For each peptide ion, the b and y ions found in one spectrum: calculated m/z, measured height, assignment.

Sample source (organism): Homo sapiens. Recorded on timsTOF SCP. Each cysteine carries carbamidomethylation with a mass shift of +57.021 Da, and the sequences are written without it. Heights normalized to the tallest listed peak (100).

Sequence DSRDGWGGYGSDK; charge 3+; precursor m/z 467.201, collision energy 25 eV
- Mz 285.132 Int 88 "y5^2"
- Mz 342.153 Int 71 "y7^2"
- Mz 349.172 Int 52 "y3"
- Mz 359.167 Int 21 "b3"
- Mz 387.662 Int 45 "b7^2"
- Mz 406.193 Int 67 "y4"
- Mz 474.194 Int 35 "b4"
- Mz 531.216 Int 27 "b5"
- Mz 569.257 Int 37 "y5"
- Mz 599.268 Int 36 "y11^2"
- Mz 626.278 Int 37 "y6"
- Mz 683.299 Int 100 "y7"
- Mz 717.295 Int 60 "b6"
- Mz 774.317 Int 28 "b7"
- Mz 831.338 Int 21 "b8"

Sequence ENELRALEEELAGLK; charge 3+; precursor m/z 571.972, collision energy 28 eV
- Mz 315.695 Int 37 "y6^2"
- Mz 317.218 Int 52 "y3"
- Mz 388.255 Int 50 "y4"
- Mz 501.279 Int 36 "y9^2"
- Mz 501.340 Int 33 "y5"
- Mz 607.288 Int 45 "b10^2"
- Mz 614.848 Int 53 "y11^2"
- Mz 630.382 Int 42 "y6"
- Mz 642.321 Int 33 "b5"
- Mz 663.830 Int 55 "b11^2"
- Mz 671.390 Int 68 "y12^2"
- Mz 713.358 Int 21 "b6"
- Mz 735.912 Int 71 "y13^2"
- Mz 759.425 Int 100 "y7"
- Mz 792.933 Int 11 "y14^2"
- Mz 826.442 Int 23 "b7"
- Mz 888.467 Int 32 "y8"
- Mz 1001.551 Int 19 "y9"

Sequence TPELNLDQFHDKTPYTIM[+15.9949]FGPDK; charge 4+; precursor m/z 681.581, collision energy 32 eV
- Mz 262.140 Int 56 "y2"
- Mz 359.193 Int 46 "y3"
- Mz 412.205 Int 70 "y7^2"
- Mz 416.214 Int 62 "y4"
- Mz 441.234 Int 43 "b4"
- Mz 462.728 Int 100 "y8^2"
- Mz 563.282 Int 58 "y5"
- Mz 592.786 Int 37 "y10^2"
- Mz 643.310 Int 60 "y11^2"
- Mz 710.318 Int 42 "y6"
- Mz 719.852 Int 65 "b12^2"
- Mz 770.376 Int 58 "b13^2"
- Mz 783.388 Int 29 "b7"
- Mz 823.402 Int 45 "y7"
- Mz 924.450 Int 42 "y8"
- Mz 1028.478 Int 20 "y17^2"
- Mz 1087.513 Int 59 "y9"
- Mz 1184.566 Int 33 "y10"
- Mz 1195.574 Int 69 "b10"

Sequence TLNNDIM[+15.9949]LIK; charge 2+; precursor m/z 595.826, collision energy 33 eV
- Mz 215.139 Int 27 "b2"
- Mz 260.197 Int 25 "y2"
- Mz 329.182 Int 62 "b3"
- Mz 373.281 Int 31 "y3"
- Mz 443.225 Int 13 "b4"
- Mz 520.316 Int 50 "y4"
- Mz 558.252 Int 24 "b5"
- Mz 633.400 Int 88 "y5"
- Mz 671.336 Int 37 "b6"
- Mz 748.427 Int 71 "y6"
- Mz 818.371 Int 8 "b7"
- Mz 862.470 Int 76 "y7"
- Mz 931.455 Int 10 "b8"
- Mz 976.513 Int 100 "y8"
- Mz 1044.539 Int 15 "b9"
- Mz 1089.597 Int 15 "y9"

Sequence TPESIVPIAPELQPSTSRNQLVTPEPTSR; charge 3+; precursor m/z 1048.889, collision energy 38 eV
- Mz 328.150 Int 70 "b3"
- Mz 528.266 Int 100 "b5"
- Mz 627.335 Int 94 "b6"
- Mz 724.388 Int 48 "b7"
- Mz 787.394 Int 46 "y7"
- Mz 837.472 Int 45 "b8"
- Mz 1259.667 Int 54 "y23^2"

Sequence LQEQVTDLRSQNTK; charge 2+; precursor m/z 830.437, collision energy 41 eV
- Mz 242.150 Int 65 "b2"
- Mz 362.203 Int 82 "y3"
- Mz 499.251 Int 29 "b4"
- Mz 577.294 Int 70 "y5"
- Mz 598.320 Int 100 "b5"
- Mz 699.367 Int 60 "b6"
- Mz 733.395 Int 72 "y6"
- Mz 814.394 Int 78 "b7"
- Mz 846.479 Int 77 "y7"
- Mz 1062.554 Int 74 "y9"
- Mz 1083.579 Int 90 "b9"
- Mz 1161.622 Int 98 "y10"
- Mz 1289.681 Int 85 "y11"
- Mz 1298.670 Int 44 "b11"

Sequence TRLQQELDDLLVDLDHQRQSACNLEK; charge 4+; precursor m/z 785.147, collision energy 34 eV
- Mz 435.246 Int 38 "b7^2"
- Mz 550.273 Int 27 "b9^2"
- Mz 553.275 Int 64 "y9^2"
- Mz 606.815 Int 70 "b10^2"
- Mz 627.357 Int 32 "b5"
- Mz 663.357 Int 100 "b11^2"
- Mz 756.400 Int 47 "b6"
- Mz 770.404 Int 58 "b13^2"
- Mz 799.889 Int 73 "y13^2"
- Mz 857.402 Int 69 "y14^2"
- Mz 906.937 Int 64 "y15^2"
- Mz 963.479 Int 41 "y16^2"
- Mz 1099.538 Int 62 "b9"